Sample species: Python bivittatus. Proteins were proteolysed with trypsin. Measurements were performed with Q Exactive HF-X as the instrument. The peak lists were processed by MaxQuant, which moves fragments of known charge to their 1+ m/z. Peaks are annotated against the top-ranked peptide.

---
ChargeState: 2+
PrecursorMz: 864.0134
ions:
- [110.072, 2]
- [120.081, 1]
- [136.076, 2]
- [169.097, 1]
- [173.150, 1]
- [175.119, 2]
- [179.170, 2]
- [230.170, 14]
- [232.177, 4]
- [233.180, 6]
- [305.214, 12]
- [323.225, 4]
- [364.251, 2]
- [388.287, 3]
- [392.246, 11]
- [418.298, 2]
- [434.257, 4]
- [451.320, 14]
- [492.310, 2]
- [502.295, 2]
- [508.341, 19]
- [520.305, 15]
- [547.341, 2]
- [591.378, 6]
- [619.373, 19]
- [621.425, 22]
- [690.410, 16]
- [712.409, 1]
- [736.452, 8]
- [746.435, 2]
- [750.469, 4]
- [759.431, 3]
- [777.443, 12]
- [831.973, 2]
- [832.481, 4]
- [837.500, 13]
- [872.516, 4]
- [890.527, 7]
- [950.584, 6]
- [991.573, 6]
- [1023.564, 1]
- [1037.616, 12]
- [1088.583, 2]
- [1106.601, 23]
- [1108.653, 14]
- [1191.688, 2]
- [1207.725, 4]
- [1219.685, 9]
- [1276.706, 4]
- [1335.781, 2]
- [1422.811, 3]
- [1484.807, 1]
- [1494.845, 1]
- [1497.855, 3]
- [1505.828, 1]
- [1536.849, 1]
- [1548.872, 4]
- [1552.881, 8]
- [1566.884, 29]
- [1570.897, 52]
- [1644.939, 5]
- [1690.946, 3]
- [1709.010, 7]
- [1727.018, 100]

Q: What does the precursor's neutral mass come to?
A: It is 1726.012 Da, since (m/z − 1.00728) × 2 gives that value.

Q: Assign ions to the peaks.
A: 451.320 -> y1 +K[TMTpro], 508.341 -> y2 +G, 621.425 -> y3 +L, 736.452 -> y4 +D, 837.500 -> y5 +T, 950.584 -> y6 +L, 1037.616 -> y7 +S, 1108.653 -> y8 +A, 1207.725 -> y9 +V, 1335.781 -> y10 +Q, 392.246 -> b1 +[TMTpro]-S, 520.305 -> b2 +Q, 619.373 -> b3 +V, 690.410 -> b4 +A, 777.443 -> b5 +S, 890.527 -> b6 +L, 991.573 -> b7 +T, 1106.601 -> b8 +D, 1219.685 -> b9 +L, 1276.706 -> b10 +G, 502.295 -> b2-H2O, 759.431 -> b5-H2O, 872.516 -> b6-H2O, 1088.583 -> b8-H2O, 364.251 -> a1, 492.310 -> a2, 591.378 -> a3, 1191.688 -> a9, 1727.018 -> parent, 305.214 -> intact tag

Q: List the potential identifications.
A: [TMTpro]-SQVASLTDLGK[TMTpro]
Estimated confidence: 0.99
Alternative assignments: n/a

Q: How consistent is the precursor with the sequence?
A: Using the theoretical m/z of 864.0134, one obtains an error of 0.0 ppm.

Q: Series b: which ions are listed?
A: b1, b2, b3, b4, b5, b6, b7, b8, b9 and b10.